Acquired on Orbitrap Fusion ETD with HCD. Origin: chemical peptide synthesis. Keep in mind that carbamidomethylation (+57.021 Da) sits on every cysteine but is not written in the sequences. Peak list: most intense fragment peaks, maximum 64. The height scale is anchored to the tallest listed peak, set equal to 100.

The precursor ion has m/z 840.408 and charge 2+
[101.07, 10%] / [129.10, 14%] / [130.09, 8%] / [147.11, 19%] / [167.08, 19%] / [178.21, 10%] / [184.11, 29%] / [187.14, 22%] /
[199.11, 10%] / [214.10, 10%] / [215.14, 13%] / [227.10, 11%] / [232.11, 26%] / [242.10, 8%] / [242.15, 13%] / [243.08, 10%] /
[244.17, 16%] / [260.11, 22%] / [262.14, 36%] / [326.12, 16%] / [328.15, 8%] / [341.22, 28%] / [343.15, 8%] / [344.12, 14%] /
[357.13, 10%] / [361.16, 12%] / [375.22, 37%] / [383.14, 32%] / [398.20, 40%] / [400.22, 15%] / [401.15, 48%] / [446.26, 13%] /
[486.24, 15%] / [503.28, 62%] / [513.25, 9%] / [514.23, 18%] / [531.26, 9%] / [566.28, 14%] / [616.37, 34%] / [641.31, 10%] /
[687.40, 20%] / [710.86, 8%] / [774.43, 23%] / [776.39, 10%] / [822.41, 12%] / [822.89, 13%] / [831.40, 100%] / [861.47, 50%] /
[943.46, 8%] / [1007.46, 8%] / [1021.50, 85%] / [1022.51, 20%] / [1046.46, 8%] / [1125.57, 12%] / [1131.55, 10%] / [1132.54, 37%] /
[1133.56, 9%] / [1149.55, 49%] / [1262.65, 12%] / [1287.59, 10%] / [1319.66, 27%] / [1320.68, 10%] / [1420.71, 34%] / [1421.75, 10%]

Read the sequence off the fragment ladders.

Neutral precursor mass: 1678.801 Da, from m/z 840.408 at charge 2+.

The y-ion series, read from the C-terminus, with a start of 19.018 (water plus a proton):
y1 147.11: +128.09 = K
y2 262.14: +115.03 = D
y3 375.22: +113.08 = L/I
y4 446.26: +71.04 = A
y5 503.28: +57.02 = G
y6 616.37: +113.09 = L/I
y7 687.40: +71.03 = A
y8 774.43: +87.03 = S
y9 861.47: +87.04 = S
y10 1021.50: +160.03 = C(+57.02)
y11 1149.55: +128.05 = Q
y13 1319.66: +170.11 = perhaps A + V, or G + L/I (order unknown)
y14 1420.71: +101.05 = T
Last y -> MH+ (whole peptide): 259.10 = perhaps C(+57.02) + V, or M + Q (order unknown)

From a start of one proton (1.007), the b ions read from the N-terminal end:
b2 260.11: +259.10 = perhaps C(+57.02) + V, or M + Q (order unknown)
b3 361.16: +101.05 = T
b5 531.26: +170.10 = perhaps A + V, or G + L/I (order unknown)

Reading, N- to C-terminus: <gap 259.10>T<gap 170.10>QCSSALGALDK (unresolved stretches are given as masses). Mass does not tell L from I, so L stands for either.

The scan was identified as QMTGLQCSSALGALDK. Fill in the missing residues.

Gap 259.10 -> QM (259.099)
Gap 170.10 -> GL (170.106)
Calculated mass 1678.802 Da; observed 1678.801 Da.

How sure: very high
Annotation: 101.07: a1, 129.10: y1-H2O, 130.09: y1-NH3, 147.11: y1, 232.11: a2, 242.10: b2-H2O, 242.15: internal LQ, 243.08: b2-NH3, 260.11: b2, 262.14: y2, 343.15: b3-H2O, 344.12: b3-NH3, 361.16: b3, 375.22: y3, 400.22: internal TGLQ, 401.15: b4-NH3, 446.26: y4, 503.28: y5, 513.25: b5-H2O, 514.23: b5-NH3, 531.26: b5, 566.28: y11-H2O++, 616.37: y6, 641.31: b6-H2O, 687.40: y7, 710.86: y14++, 774.43: y8, 831.40: parent-H2O++, 861.47: y9, 1021.50: y10, 1022.51: y10 M+1, 1131.55: y11-H2O, 1132.54: y11-NH3, 1133.56: y11-NH3 M+1, 1149.55: y11, 1287.59: b13-H2O, 1319.66: y13, 1320.68: y13 M+1, 1420.71: y14